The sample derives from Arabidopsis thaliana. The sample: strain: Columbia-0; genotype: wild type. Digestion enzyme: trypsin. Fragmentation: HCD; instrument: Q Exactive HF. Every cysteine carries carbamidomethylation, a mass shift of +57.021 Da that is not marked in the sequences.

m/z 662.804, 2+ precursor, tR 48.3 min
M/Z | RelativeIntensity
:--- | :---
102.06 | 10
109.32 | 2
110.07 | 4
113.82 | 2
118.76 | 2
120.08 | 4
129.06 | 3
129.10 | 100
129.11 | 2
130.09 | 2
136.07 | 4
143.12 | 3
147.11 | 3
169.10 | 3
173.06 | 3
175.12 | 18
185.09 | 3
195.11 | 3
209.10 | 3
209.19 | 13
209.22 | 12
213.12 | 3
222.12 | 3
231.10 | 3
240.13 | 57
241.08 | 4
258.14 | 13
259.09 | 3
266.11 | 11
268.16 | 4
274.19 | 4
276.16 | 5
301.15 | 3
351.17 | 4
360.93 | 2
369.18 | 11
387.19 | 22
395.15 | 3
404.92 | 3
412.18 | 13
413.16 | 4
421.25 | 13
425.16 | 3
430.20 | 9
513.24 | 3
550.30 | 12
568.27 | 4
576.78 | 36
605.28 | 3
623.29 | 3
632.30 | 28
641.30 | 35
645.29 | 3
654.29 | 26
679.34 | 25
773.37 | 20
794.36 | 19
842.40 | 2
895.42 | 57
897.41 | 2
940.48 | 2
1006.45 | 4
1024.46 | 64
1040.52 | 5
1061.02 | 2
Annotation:
mz,ion
102.06,immonium E
120.08,immonium F
129.11,immonium R
173.06,b1
175.12,y1
231.10,int ET
240.13,int KE-H2O
241.08,int EE-H2O
258.14,int KE
259.09,int EE
274.19,y2
301.15,b2
412.18,b3-H2O
413.16,b3-NH3
421.25,y3
430.20,b3
513.24,b4-H2O
550.30,y4
568.27,y9-NH3(2+)
576.78,y9(2+)
654.29,precursor-NH3(2+)
679.34,y5
794.36,y6
895.42,y7
1006.45,y8-H2O
1024.46,y8
First choice: [Carbamyl]-EKETDEEFVR
Certainty: 0.85
Theoretical neutral mass: 1323.5943 Da; Bonds covered: 9 of 9; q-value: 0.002; Measured neutral mass: 1323.593 Da